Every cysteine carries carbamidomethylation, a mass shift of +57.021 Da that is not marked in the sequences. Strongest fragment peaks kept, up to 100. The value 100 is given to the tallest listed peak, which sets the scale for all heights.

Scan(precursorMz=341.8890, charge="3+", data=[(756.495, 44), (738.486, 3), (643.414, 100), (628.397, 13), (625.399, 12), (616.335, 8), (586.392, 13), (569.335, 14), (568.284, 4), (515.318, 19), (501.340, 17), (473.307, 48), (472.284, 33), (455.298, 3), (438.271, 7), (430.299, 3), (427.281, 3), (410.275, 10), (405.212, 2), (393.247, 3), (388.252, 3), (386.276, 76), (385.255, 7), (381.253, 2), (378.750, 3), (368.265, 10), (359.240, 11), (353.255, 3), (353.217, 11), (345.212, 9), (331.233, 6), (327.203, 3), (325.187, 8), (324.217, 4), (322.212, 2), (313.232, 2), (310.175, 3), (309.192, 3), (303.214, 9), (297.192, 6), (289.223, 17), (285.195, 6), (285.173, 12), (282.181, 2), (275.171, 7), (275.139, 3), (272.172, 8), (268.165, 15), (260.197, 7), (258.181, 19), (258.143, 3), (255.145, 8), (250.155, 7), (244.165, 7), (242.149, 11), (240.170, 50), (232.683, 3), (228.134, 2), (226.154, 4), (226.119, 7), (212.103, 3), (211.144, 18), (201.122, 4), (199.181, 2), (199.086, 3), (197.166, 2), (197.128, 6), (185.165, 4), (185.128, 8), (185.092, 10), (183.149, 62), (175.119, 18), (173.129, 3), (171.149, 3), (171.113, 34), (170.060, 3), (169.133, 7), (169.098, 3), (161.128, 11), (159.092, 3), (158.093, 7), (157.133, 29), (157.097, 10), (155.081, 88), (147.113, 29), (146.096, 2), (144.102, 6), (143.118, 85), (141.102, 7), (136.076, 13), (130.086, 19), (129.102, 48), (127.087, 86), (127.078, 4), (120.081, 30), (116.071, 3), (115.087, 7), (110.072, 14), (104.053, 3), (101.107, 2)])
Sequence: IGPLGLSPK(+14.02)K
Assignment confidence: high
Not ruled out: none close
Elemental formula: C48H86N12O12
Error: -3.6 ppm
Cleavages seen: 8 of 9
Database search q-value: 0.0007
Source protein: Large ribosomal subunit protein uL11 (rpl-12, Q9C285)
Protein positions: 32-41
Organism: Neurospora crassa
Explained peaks: 101.107 -> Imm-K; 127.087 -> int GP-28; 129.102 -> y1-18; 130.086 -> y1-17; 143.118 -> a2; 147.113 -> y1; 155.081 -> int GP; 157.097 -> int SP-28; 171.113 -> b2; 173.129 -> int LS-28; 183.149 -> int PL-28; 185.092 -> int SP; 185.128 -> y3-17^2; 201.122 -> int LS; 211.144 -> int PL; 240.170 -> a3; 250.155 -> b3-18; 258.143 -> int GLS; 268.165 -> b3; 289.223 -> y2; 309.192 -> int SPK(+14.02)-18; 322.212 -> y6^2; 325.187 -> int GPLG; 327.203 -> int SPK(+14.02); 353.255 -> a4; 368.265 -> y3-18; 378.750 -> y7^2; 381.253 -> b4; 386.276 -> y3; 410.275 -> a5; 427.281 -> y8^2; 438.271 -> b5; 455.298 -> y4-18; 473.307 -> y4; 586.392 -> y5; 625.399 -> y6-18; 643.414 -> y6; 738.486 -> y7-18; 756.495 -> y7

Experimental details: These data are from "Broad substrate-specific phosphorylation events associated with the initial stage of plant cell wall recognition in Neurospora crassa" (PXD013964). Material from Neurospora crassa was analysed. Experimental condition: strain: FGSC 2489; genotype: wild type; medium: Vogel's salts, pre-grown on 2% sucrose; treatment: glucomannodextrins; dose: 2 mM; time: 2 minute. Proteolysis was carried out with trypsin. Instrument of acquisition: Q Exactive.